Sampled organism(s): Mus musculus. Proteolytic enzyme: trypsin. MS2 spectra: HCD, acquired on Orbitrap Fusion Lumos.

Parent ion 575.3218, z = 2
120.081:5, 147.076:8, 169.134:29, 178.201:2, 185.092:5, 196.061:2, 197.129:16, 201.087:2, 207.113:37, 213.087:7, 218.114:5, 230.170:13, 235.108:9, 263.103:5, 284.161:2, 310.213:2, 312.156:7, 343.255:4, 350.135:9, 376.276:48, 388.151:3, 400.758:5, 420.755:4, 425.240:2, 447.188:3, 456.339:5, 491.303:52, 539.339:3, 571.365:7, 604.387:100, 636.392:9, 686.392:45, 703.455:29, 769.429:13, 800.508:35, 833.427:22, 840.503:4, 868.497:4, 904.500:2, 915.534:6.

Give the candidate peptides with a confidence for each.
1) SFDPVLDK[TMT6plex]	secure

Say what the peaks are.
376.276 [y1+], 491.303 [y2+], 604.387 [y3+], 703.455 [y4+], 800.508 [y5+], 400.758 [y5++], 915.534 [y6+], 235.108 [b2+], 350.135 [b3+], 447.188 [b4+], 207.113 [a2+], 169.134 [internal PV-CO], 185.092 [internal DP-CO], 197.129 [internal PV], 213.087 [internal DP], 263.103 [internal FD], 310.213 [internal PVL], 312.156 [internal DPV], 425.240 [internal DPVL], 120.081 [imm. F], 230.170 [intact tag]